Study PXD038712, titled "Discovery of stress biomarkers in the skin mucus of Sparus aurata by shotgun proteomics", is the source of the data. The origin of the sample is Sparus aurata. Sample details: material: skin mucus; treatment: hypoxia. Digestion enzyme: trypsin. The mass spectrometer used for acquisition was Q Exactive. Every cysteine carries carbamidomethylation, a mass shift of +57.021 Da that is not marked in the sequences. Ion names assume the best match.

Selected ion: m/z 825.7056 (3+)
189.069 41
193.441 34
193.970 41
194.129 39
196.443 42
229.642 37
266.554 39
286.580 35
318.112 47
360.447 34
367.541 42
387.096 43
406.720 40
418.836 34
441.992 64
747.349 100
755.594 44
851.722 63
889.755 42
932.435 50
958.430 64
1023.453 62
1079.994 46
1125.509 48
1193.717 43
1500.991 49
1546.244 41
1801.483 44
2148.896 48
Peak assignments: y10 1125.509 | y13 2+ +PRD 747.349 | y16 2+ +CVY 958.430 | b2 +GM 189.069 | b3 +E 318.112
ID: GMELECVYPRDPSQASSYETR
Assignment confidence: fairly high
PTMs: only the fixed ones
Bond coverage: 5 of 20
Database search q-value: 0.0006
From protein: Phosphoribosylformylglycinamidine synthase (PFAS, A0A671VX58)
Protein positions: 338-358
Species: Sparus aurata
Measured neutral mass: 2474.095 Da
Order taken from the database: G1-M2, L4-E5, C6-Y8, P9-D11, P12-R21